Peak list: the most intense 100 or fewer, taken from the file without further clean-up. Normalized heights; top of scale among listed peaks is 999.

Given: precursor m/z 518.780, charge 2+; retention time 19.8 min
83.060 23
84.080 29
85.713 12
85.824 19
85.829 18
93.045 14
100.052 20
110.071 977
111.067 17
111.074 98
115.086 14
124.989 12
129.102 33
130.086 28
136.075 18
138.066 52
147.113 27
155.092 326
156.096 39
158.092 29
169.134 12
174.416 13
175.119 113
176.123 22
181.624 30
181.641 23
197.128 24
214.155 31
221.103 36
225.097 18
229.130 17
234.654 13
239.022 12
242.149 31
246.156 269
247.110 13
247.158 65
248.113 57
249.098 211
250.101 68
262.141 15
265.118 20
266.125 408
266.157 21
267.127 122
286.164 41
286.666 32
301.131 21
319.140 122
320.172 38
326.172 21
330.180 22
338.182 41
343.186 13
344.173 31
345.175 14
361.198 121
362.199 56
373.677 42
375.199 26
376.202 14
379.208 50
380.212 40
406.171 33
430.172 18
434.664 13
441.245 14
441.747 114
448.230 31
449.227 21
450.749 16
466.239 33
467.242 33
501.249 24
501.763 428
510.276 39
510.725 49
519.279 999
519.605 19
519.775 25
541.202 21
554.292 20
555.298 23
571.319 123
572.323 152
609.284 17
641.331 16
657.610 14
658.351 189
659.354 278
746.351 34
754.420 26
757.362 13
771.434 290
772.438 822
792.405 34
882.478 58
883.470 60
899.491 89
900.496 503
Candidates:
* HQLSPVEAR [99%]
Molecular formula: C44H73N15O14; Bonds covered: 7 of 8; Observed mass: 1035.545 Da; Termini: one end was not made by the enzyme; Residues whose order the peaks leave open: P5-V6
Peak assignments: 175.119 -> y1, 246.156 -> y2, 375.199 -> y3, 571.319 -> y5, 286.164 -> y5(2+), 658.351 -> y6, 771.434 -> y7, 899.491 -> y8, 266.125 -> b2, 379.208 -> b3, 466.239 -> b4, 158.092 -> y1-NH3, 229.130 -> y2-NH3, 554.292 -> y5-NH3, 641.331 -> y6-NH3, 441.245 -> y8-H2O(2+), 248.113 -> b2-H2O, 249.098 -> b2-NH3, 361.198 -> b3-H2O, 448.230 -> b4-H2O, 169.134 -> int PV-CO, 197.128 -> int PV, 214.155 -> int QL-CO, 242.149 -> int QL, 326.172 -> int PVE, 110.071 -> immonium H, 111.074 -> immonium H isotope, 176.123 -> y1 isotope, 247.158 -> y2 isotope, 250.101 -> b2-NH3 isotope, 267.127 -> b2 isotope, 286.666 -> y5(2+) isotope, 362.199 -> b3-H2O isotope, 376.202 -> y3 isotope

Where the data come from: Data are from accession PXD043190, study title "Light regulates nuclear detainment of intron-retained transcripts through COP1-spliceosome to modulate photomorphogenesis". The specimen is from Arabidopsis thaliana. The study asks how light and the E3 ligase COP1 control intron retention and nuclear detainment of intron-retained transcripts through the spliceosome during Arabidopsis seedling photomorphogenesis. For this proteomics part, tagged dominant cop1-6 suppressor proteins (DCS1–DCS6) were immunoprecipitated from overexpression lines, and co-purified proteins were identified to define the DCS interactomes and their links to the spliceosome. Experimental condition: genotype: DCS1 overexpression (YFP tag); treatment: immunoprecipitation bait DCS1 (YFP tag). Digestion protease: trypsin. Fragmentation by HCD; spectra measured on Orbitrap Fusion.